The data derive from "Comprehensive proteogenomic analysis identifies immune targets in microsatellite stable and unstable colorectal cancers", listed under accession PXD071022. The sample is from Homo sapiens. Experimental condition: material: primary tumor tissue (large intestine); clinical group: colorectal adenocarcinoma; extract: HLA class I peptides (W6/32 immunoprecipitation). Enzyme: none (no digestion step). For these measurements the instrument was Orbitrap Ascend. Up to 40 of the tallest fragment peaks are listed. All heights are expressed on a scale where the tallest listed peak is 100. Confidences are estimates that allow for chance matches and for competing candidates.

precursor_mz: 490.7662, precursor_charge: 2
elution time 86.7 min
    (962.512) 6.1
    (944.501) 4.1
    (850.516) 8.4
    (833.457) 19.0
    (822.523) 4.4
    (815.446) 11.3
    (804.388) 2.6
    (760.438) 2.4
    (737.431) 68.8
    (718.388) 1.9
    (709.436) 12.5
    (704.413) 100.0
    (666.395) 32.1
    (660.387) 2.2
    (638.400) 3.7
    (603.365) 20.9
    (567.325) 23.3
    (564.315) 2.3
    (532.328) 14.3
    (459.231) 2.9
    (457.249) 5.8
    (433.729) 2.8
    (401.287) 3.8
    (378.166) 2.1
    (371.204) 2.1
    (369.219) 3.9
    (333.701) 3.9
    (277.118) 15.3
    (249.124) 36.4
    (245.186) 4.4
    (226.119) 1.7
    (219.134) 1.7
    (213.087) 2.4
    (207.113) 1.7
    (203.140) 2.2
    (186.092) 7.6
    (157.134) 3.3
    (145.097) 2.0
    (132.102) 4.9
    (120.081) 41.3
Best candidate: FETAMRLL (confident)
Mass error: +1.8 ppm
Cleavages seen: 7 of 7
Protein match: Coatomer subunit alpha (COPA, P53621)
Position in protein: 936-943
Organism: Homo sapiens
Measured neutral mass: 979.518 Da
Order taken from the database: none
Peaks accounted for:
    (962.512) 6.1 [?]
    (944.501) 4.1 [?]
    (850.516) 8.4 [?]
    (833.457) 19.0 [y7+]
    (822.523) 4.4 [?]
    (815.446) 11.3 [y7-H2O+]
    (804.388) 2.6 [?]
    (760.438) 2.4 [?]
    (737.431) 68.8 [?]
    (718.388) 1.9 [?]
    (709.436) 12.5 [?]
    (704.413) 100.0 [y6+]
    (666.395) 32.1 [?]
    (660.387) 2.2 [?]
    (638.400) 3.7 [?]
    (603.365) 20.9 [y5+]
    (567.325) 23.3 [?]
    (564.315) 2.3 [?]
    (532.328) 14.3 [y4+]
    (459.231) 2.9 [?]
    (457.249) 5.8 [?]
    (433.729) 2.8 [?]
    (401.287) 3.8 [y3+]
    (378.166) 2.1 [b3+]
    (371.204) 2.1 [?]
    (369.219) 3.9 [?]
    (333.701) 3.9 [?]
    (277.118) 15.3 [b2+]
    (249.124) 36.4 [a2+]
    (245.186) 4.4 [y2+]
    (226.119) 1.7 [?]
    (219.134) 1.7 [?]
    (213.087) 2.4 [?]
    (207.113) 1.7 [?]
    (203.140) 2.2 [?]
    (186.092) 7.6 [?]
    (157.134) 3.3 [?]
    (145.097) 2.0 [?]
    (132.102) 4.9 [y1+]
    (120.081) 41.3 [Imm-F]